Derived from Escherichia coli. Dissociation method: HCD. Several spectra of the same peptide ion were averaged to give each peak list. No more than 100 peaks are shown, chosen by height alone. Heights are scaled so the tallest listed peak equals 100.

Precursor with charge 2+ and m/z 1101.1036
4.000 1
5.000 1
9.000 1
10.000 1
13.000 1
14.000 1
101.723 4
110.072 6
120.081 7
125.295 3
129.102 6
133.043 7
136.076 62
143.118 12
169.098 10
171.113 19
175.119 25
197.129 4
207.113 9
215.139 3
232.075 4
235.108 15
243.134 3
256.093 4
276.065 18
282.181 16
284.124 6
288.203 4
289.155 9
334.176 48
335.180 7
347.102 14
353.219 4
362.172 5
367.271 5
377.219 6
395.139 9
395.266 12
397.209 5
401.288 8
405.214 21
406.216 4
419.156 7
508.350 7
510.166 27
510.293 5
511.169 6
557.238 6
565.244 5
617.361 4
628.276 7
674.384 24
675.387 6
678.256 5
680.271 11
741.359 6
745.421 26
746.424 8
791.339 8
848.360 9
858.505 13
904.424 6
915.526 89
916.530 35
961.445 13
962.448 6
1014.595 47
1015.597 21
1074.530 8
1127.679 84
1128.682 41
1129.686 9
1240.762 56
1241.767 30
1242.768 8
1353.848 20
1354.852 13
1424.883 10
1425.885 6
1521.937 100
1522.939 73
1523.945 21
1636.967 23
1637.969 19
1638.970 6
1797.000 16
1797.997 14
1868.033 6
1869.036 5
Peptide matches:
* AVYAC(cam)DPALILVGLAGSELIR - 99%
Calculated monoisotopic mass: 2200.1926 Da
Matched intensity: 92%
Stretches of unproven order: A1-V2, S17-E18
Ion assignments:
- y15, 1521.937
- y9, 915.526
- y11, 1127.679
- y15+i, 1522.939
- Y immonium, 136.076
- y12, 1240.762
- b3, 334.176
- y10, 1014.595
- y11+i, 1128.682
- y9+i, 916.530
- y12+i, 1241.767
- internal YAC(cam)D, 510.166
- y7, 745.421
- y1, 175.119
- y6, 674.384
- y16, 1636.967
- y10+i, 1015.597
- y15+2i, 1523.945
- b4, 405.214
- y13, 1353.848
- b2, 171.113
- y16+i, 1637.969
- internal C(cam)D, 276.065
- internal PAL, 282.181
- y17, 1797.000
- internal YA, 235.108
- internal AC(cam)D, 347.102
- y17+i, 1797.997
- y13+i, 1354.852
- y8, 858.505
- b9, 961.445
- a2, 143.118
- internal PALI, 395.266
- b6, 680.271
- y14, 1424.883
- internal PA, 169.098
- internal YAC(cam), 395.139
- b8, 848.360
- internal YA-CO, 207.113
- y11+2i, 1129.686
- y7+i, 746.424
- y3, 401.288
- b10, 1074.530
- y12+2i, 1242.768
- internal PALIL, 508.350
- C(cam) immonium, 133.043
- b3+i, 335.180
- y14+i, 1425.885
- internal DPA, 284.124
- y6+i, 675.387
- a4, 377.219
- y16+2i, 1638.970
- internal YAC(cam)D+i, 511.169
- b9+i, 962.448
- y18, 1868.033
- y18+i, 1869.036
- internal DPAL, 397.209
- b5, 565.244
- y5, 617.361
- y2, 288.203
- internal AC(cam), 232.075
- b4+i, 406.216
- internal EL, 243.134
- internal EL-CO, 215.139